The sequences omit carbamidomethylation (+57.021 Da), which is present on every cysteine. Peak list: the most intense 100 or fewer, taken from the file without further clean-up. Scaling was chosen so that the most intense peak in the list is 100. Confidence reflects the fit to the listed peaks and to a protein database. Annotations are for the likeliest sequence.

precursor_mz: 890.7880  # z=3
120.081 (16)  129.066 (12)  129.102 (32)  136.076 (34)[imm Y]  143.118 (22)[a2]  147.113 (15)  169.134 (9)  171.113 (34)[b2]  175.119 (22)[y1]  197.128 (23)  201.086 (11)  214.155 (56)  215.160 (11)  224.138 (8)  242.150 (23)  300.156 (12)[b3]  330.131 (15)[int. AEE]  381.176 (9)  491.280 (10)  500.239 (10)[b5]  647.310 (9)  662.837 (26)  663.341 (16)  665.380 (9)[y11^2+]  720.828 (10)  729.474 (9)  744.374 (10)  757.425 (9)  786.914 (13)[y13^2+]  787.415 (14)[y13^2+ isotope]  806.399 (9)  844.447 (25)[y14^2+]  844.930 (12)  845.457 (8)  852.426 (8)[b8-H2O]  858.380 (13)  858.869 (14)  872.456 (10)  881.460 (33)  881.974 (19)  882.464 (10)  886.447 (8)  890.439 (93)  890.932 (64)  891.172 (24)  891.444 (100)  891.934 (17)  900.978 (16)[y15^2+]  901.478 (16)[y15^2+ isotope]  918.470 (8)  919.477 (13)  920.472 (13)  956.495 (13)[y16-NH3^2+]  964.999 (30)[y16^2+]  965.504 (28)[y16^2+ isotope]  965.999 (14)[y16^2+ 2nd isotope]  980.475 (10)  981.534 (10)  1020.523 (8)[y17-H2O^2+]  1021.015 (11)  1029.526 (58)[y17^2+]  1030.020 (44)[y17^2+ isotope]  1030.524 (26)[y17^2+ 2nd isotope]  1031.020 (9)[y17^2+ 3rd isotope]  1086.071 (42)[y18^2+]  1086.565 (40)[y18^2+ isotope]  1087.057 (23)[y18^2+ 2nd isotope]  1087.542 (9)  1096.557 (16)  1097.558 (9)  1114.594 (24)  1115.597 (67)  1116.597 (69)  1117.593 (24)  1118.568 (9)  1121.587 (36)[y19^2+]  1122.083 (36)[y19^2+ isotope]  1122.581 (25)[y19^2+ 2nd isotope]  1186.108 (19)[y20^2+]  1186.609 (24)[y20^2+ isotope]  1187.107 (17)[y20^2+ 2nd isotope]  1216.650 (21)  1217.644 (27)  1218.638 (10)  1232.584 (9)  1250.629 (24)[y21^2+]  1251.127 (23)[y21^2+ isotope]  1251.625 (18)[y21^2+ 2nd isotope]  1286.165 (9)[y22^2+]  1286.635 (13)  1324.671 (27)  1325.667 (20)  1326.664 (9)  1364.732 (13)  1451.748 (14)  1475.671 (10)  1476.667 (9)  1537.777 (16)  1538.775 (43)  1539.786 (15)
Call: VAEEALEQIN(+0.98)QDRTHGYILSLNR, low; or VAEEALEQINQDRTHGYILSLN(+0.98)R, very low; or VAEEALEQINQ(+0.98)DRTHGYILSLNR, very low
Positional isomers that this scan does not fully resolve.

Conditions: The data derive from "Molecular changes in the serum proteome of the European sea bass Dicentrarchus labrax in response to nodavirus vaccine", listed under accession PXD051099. Material from Dicentrarchus labrax was analysed. Recorded for this sample: material: blood serum. Proteins were subjected to digestion with trypsin. What were the spectra measured on? Orbitrap Exploris 480.